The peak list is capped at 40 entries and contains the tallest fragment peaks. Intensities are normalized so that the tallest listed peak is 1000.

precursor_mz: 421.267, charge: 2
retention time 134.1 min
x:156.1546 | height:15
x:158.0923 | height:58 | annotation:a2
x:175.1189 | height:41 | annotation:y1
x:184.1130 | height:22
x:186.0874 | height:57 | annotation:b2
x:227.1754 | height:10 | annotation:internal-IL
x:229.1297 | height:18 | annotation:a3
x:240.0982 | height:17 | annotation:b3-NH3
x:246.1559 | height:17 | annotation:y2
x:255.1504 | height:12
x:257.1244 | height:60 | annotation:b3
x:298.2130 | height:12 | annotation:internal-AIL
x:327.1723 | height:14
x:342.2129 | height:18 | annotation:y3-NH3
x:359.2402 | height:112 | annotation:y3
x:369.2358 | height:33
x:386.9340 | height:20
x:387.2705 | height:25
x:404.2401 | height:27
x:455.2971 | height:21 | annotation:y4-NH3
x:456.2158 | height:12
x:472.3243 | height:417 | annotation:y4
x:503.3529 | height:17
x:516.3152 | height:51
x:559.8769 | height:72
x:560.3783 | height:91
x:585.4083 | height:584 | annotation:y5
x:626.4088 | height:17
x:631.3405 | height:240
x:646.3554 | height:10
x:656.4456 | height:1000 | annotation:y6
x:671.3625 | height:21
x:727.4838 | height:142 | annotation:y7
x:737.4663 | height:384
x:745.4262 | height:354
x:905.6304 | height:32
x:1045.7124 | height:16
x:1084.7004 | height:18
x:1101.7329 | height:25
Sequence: NAAILLAR [99%]
Mods: none
Chemical formula: C37H68N12O10
Explained intensity: 63%
Measured neutral mass: 840.519 Da
Order not fixed by the main ion series: none

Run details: Sample: Physcomitrium patens. Digestion: trypsin. The mass spectrometer used for acquisition was LTQ Orbitrap Velos.